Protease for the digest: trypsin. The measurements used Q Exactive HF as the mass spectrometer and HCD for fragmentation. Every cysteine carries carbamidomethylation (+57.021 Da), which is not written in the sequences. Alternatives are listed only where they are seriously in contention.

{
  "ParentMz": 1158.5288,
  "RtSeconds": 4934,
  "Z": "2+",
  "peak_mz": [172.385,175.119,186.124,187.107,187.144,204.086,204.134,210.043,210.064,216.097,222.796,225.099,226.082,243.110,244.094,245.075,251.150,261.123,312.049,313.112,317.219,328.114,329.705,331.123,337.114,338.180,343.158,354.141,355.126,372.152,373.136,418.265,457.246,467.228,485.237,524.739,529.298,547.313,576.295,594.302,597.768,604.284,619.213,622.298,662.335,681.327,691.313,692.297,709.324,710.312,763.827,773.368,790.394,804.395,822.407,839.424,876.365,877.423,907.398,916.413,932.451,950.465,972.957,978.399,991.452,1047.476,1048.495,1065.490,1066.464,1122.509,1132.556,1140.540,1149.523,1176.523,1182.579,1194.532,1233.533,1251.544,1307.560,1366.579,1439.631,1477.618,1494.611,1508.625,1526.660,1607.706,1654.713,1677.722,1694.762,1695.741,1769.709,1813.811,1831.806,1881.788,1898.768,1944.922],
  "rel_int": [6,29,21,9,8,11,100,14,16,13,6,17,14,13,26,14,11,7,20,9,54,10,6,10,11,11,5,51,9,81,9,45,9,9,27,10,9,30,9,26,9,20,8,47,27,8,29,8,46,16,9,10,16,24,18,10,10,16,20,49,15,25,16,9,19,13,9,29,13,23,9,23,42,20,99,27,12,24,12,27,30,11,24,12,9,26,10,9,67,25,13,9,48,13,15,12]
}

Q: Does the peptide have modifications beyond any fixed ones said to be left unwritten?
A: Negative.

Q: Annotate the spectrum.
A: y2+ 204.134, y3+ 317.219, y4+ 418.265, y5+ 547.313, y6+ 662.335, y7+ 790.394, y8+ 877.423, y9+ 991.452, y10+ 1122.509, y11+ 1251.544, y12+ 1366.579, y13+ 1494.611, y14+ 1607.706, y15+ 1694.762, y16+ 1831.806, y16++ 916.413, y17+ 1944.922, y17++ 972.957, b2+ 244.094, b3+ 372.152, b4+ 485.237, b5+ 622.298, b6+ 709.324, b7+ 822.407, b8+ 950.465, b9+ 1065.490, b10+ 1194.532, b10++ 597.768, b12+ 1439.631, b13+ 1526.660, b13++ 763.827, b14+ 1654.713, b15+ 1769.709, b16+ 1898.768, y2-H2O+ 186.124, y2-NH3+ 187.107, y5-H2O+ 529.298, y7-NH3+ 773.368, y11-H2O+ 1233.533, y13-NH3+ 1477.618, y15-NH3+ 1677.722, y16-H2O+ 1813.811, y16-H2O++ 907.398, b2-H2O+ 226.082, b3-H2O+ 354.141, b3-NH3+ 355.126, b4-H2O+ 467.228, b5-H2O+ 604.284, b6-H2O+ 691.313, b6-NH3+ 692.297, b7-H2O+ 804.395, b8-H2O+ 932.451, b9-H2O+ 1047.476, b10-H2O+ 1176.523, b11-H2O+ 1307.560, b13-H2O+ 1508.625, b15-H2O++ 876.365, b16-NH3+ 1881.788, a2+ 216.097, a5+ 594.302, a6+ 681.327, p-H2O++ 1149.523, int(HS) 225.099, int(NQ) 243.110, int(DE) 245.075, int(IH) 251.150, int(SQD-H2O) 313.112, int(SQD) 331.123, int(IHS) 338.180, int(QDE) 373.136

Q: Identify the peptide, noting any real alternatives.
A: ENQIHSLQDEMNSQDETIGK (99%)